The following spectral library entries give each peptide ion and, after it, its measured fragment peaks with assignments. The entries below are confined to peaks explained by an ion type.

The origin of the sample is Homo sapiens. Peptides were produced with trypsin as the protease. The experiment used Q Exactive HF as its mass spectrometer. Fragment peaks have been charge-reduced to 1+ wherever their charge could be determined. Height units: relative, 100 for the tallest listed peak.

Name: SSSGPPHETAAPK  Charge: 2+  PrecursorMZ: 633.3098
147.077 18 a2
147.113 20 y1
155.082 9 int GP
157.062 8 b2-H2O
173.092 5 int TA
175.071 15 b2
226.155 21 y2-H2O
244.166 100 y2
267.110 7 int HE
301.114 13 b4-H2O
315.204 9 y3
377.200 11 y7^2
474.254 33 y9^2
487.289 10 y5
502.765 10 y10^2
562.264 5 int PPHET
607.283 34 int PHETAA
616.330 10 y6
622.300 7 a7
650.295 8 b7
753.388 16 y7
779.335 9 b8
850.439 66 y8
923.424 9 a10
933.392 8 b10-H2O
947.501 12 y9
951.416 21 b10
1004.451 8 b11-H2O
1022.456 30 b11
1091.557 9 y11
Match probability: 0.99